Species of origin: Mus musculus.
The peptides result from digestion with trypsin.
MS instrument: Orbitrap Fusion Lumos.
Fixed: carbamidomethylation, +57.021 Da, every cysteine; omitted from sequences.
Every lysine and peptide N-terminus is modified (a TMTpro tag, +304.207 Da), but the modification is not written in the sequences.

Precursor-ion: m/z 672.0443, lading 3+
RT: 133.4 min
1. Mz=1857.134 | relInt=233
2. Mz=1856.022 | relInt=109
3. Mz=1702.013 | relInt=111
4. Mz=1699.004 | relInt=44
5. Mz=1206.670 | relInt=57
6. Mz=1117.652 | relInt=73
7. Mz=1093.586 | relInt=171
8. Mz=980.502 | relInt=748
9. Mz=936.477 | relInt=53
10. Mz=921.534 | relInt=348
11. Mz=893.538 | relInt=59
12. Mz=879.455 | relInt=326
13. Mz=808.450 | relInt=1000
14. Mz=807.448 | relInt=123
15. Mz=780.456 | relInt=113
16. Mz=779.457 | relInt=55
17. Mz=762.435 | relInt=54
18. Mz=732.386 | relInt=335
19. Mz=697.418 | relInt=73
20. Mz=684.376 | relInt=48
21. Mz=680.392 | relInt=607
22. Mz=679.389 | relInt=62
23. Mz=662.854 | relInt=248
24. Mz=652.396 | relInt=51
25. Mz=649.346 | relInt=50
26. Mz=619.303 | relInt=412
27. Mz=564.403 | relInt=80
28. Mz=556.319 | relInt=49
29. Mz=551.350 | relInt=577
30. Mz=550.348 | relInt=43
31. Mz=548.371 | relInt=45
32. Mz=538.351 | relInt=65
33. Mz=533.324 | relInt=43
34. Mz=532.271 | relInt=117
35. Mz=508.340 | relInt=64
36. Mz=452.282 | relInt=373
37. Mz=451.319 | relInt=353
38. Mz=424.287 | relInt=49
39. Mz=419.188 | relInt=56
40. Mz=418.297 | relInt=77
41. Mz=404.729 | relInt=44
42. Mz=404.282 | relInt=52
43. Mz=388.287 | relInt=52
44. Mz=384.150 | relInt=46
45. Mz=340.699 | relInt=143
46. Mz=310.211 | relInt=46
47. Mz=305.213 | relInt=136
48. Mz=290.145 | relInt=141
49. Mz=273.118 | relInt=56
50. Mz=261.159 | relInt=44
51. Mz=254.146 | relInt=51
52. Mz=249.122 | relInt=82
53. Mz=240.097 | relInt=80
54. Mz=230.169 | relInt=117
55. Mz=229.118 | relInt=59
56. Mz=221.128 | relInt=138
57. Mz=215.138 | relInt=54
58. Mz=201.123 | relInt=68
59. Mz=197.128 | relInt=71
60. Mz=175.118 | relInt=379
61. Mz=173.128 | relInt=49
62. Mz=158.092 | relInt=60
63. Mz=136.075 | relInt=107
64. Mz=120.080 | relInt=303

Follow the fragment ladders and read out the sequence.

The precursor, m/z 672.0443 with charge state 3+, has neutral mass 2013.111 Da.

Reading from the C-terminal end, the y series starts at water plus a proton (19.018):
y1 175.118: +156.100 = R
y2 290.145: +115.027 = D
y3 419.188: +129.043 = E
y4 532.271: +113.083 = L/I
y5 619.303: +87.032 = S
y6 732.386: +113.083 = L/I
y7 879.455: +147.069 = F
y8 980.502: +101.047 = T
y9 1093.586: +113.084 = L/I
y10 1206.670: +113.084 = L/I
Delta mass, final y ion to intact peptide (MH+): 807.45 = residues left unassigned

b ions in order from the N-terminus, measured from a proton (1.007):
b1 452.282: +451.275 = F with the terminal +304.21
b2 551.350: +99.068 = V
b3 680.392: +129.042 = E
b4 808.450: +128.058 = Q
b5 921.534: +113.084 = L/I

Result: FVEQLITFLSLEDR, 2013.111 Da (calculated). The ladders do not distinguish L from I.

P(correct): 99%
Peak assignments: 120.080: imm F, 158.092: y1-NH3, 173.128: internal LS-CO, 175.118: y1, 197.128: internal IT-H2O, 201.123: internal LS, 215.138: internal IT, 221.128: internal TF-CO, 229.118: internal VE, 249.122: internal TF, 261.159: internal FL, 273.118: y2-NH3, 290.145: y2, 305.213: tag ion, 419.188: y3, 424.287: a1, 452.282: b1, 532.271: y4, 551.350: b2, 619.303: y5, 652.396: a3, 680.392: b3, 732.386: y6, 780.456: a4, 808.450: b4, 879.455: y7, 893.538: a5, 921.534: b5, 980.502: y8, 1093.586: y9, 1117.652: b7-H2O, 1206.670: y10